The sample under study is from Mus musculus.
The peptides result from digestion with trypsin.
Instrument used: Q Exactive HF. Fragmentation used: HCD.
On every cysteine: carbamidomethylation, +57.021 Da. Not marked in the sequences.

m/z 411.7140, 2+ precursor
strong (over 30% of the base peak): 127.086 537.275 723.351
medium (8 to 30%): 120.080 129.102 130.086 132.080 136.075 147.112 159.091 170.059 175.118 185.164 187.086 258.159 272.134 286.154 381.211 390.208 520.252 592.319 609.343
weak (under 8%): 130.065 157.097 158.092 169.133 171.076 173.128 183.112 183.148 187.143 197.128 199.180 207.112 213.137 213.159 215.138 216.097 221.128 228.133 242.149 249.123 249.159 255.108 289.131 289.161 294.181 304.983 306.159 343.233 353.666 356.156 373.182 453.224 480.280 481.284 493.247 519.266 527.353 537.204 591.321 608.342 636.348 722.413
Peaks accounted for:
  136.075 imm(Y)
  158.092 y1-NH3
  159.091 imm(W)
  175.118 y1
  286.154 y3-NH3
  520.252 b4
  636.348 y6
Peptide: WGYLGAR, 85% or none of these, 15%
Mods: none
Precursor error: -6.0 ppm
Matched intensity: 15%
Source protein: Vomeronasal 2, receptor 16 (Vmn2r16, A0A3B2WCY4)
Location: 332-338
Organism: Mus musculus